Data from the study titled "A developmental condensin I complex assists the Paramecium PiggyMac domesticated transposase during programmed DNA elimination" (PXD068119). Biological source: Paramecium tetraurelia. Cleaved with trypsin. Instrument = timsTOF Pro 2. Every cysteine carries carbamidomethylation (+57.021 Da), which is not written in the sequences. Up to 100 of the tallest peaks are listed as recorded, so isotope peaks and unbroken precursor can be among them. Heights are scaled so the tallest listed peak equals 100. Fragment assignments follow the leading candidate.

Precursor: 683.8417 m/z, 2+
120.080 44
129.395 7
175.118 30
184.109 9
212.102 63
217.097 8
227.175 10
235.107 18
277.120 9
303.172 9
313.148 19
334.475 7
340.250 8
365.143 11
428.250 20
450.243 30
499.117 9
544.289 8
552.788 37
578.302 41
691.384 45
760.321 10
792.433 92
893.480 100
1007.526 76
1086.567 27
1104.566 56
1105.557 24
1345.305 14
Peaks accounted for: imm. F 120.08 | y1 175.12 | internal PN-CO 184.11 | internal PN 212.10 | a2 235.11 | internal PNT 313.15 | y3 450.24 | y9^2+ 552.79 | y4 578.30 | y5 691.38 | y6 792.43 | y7 893.48 | y8 1007.53 | y9-H2O 1086.57 | y9 1104.57
Hits:
1. FDPNTTLQFQR	99%
PTMs: none; Monoisotopic mass: 1365.6677 Da; Matched intensity: 82%